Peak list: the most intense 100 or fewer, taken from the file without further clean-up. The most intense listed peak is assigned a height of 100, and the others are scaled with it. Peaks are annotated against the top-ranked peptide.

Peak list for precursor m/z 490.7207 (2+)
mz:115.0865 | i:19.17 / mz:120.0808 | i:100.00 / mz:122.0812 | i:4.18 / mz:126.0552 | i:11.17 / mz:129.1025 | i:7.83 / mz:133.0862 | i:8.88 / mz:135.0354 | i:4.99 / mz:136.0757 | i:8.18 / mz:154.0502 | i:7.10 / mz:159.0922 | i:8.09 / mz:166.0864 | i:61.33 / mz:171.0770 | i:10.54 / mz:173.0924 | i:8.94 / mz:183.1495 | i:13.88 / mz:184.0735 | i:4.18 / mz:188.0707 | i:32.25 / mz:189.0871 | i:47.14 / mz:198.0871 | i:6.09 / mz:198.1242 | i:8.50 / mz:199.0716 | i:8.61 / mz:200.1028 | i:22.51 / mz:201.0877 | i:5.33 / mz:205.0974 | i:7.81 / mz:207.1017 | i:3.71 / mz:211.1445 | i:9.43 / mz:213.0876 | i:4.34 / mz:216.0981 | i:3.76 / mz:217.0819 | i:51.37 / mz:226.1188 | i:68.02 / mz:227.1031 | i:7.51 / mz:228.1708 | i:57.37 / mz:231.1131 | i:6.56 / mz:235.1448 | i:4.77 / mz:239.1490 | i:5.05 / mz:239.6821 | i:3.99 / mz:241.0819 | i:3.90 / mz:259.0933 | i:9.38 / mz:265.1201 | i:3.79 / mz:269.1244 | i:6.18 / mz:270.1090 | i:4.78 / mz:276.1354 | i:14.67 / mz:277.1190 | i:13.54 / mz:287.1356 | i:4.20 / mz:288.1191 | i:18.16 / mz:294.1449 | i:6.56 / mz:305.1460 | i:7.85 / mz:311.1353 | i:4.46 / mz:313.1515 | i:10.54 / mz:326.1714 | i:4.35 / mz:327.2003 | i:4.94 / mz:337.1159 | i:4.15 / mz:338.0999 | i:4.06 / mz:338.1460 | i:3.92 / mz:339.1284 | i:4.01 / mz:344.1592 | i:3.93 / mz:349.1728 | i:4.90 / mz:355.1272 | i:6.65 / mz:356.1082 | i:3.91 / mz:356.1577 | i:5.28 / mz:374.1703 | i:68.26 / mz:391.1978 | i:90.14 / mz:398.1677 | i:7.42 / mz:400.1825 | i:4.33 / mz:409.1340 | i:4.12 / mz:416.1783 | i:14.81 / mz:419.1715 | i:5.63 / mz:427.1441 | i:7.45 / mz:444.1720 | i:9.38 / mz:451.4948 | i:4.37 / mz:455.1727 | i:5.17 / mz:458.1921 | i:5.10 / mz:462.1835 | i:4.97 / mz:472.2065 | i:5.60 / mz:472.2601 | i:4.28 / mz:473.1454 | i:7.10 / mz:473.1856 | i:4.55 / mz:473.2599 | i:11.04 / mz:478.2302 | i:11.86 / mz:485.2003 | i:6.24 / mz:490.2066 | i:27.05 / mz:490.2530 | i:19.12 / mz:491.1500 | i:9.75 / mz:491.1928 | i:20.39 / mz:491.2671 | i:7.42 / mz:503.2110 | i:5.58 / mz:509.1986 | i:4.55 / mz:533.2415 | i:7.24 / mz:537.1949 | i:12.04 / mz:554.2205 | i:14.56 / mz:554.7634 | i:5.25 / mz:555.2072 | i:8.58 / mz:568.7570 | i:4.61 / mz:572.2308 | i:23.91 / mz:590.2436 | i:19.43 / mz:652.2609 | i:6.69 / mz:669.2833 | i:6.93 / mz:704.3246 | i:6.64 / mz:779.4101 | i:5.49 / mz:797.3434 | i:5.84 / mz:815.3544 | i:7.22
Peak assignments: y1 166.0864, y2 294.1449, y3 391.1978, y4 478.2302, b2 217.0819, b3 288.1191, b4 416.1783, b5 503.2110, b6 590.2436, b8 815.3544, y2-H2O 276.1354, y2-NH3 277.1190, y3-NH3 374.1703, b2-H2O 199.0716, b3-H2O 270.1090, b4-H2O 398.1677, b5-H2O 485.2003, b6-H2O 572.2308, b7-H2O 669.2833, b8-H2O 797.3434, a2 189.0871, int(EA-CO) 173.0924, int(QS-H2O) 198.0871, int(PQ-CO) 198.1242, int(AQ) 200.1028, int(EA) 201.0877, int(QS) 216.0981, int(PQ) 226.1188, int(AQS-H2O) 269.1244, int(AQS) 287.1356, int(SPQ) 313.1515, int(QSSP) 400.1825, imm. F 120.0808
Sequences that fit:
* SEAQSSPQF: 99%
Calculated monoisotopic mass: 979.4247 Da
Backbone bonds with an ion: 7 of 8
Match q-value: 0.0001
From protein: E3 ubiquitin-protein ligase RNF213 (RNF213, Q63HN8)
Residues: 188-196
Protein's organism: Homo sapiens
Residues the ladder does not order: S1-E2

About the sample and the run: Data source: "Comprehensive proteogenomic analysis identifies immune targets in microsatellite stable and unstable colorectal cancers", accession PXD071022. Sample from Homo sapiens. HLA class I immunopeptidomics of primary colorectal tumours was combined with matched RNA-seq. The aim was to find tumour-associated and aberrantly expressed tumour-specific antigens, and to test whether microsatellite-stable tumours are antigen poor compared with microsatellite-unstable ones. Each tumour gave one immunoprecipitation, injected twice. Recorded for this sample: material: primary tumor tissue (sigmoid colon); clinical group: colon adenocarcinoma; extract: HLA class I peptides (W6/32 immunoprecipitation). Protease treatment was omitted before the peptides were measured. These spectra were measured on Orbitrap Ascend.